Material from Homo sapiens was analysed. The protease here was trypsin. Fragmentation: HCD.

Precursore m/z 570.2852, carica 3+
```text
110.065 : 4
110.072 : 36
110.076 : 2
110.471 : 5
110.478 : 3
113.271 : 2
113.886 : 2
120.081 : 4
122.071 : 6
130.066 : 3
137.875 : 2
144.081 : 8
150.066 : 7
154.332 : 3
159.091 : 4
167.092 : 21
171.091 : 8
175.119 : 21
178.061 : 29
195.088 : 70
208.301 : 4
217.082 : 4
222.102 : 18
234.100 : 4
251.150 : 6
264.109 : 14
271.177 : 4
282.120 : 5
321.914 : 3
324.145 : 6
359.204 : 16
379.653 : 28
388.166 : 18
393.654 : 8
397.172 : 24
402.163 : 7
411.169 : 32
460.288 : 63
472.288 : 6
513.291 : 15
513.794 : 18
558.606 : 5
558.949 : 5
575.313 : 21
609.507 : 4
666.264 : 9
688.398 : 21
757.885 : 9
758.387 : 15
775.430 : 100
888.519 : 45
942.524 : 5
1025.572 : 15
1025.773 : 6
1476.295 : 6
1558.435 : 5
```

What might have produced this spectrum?
1. GHSESWHLSLDTAIR (99%)

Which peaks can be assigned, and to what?
110.072 → imm. H
159.091 → imm. W
167.092 → a2
175.119 → y1
195.088 → b2
217.082 → int. SE
251.150 → int. HL
264.109 → b3-H2O
271.177 → y2-NH3
282.120 → b3
324.145 → int. WH
402.163 → b7-H2O^2
460.288 → y4
513.291 → y9^2
513.794 → y9^2 M+1
575.313 → y5
666.264 → b6-H2O
688.398 → y6
757.885 → y13^2
758.387 → y13^2 M+1
775.430 → y7
888.519 → y8
1025.572 → y9

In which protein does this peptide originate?
Paired immunoglobulin-like type 2 receptor beta (PILRB, Q9UKJ0), residues 177 to 191.

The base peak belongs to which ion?
m/z 775.430 corresponds to y7, i.e. the last 7 residues (SLDTAIR), charge 1+.

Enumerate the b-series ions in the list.
b2 and b3.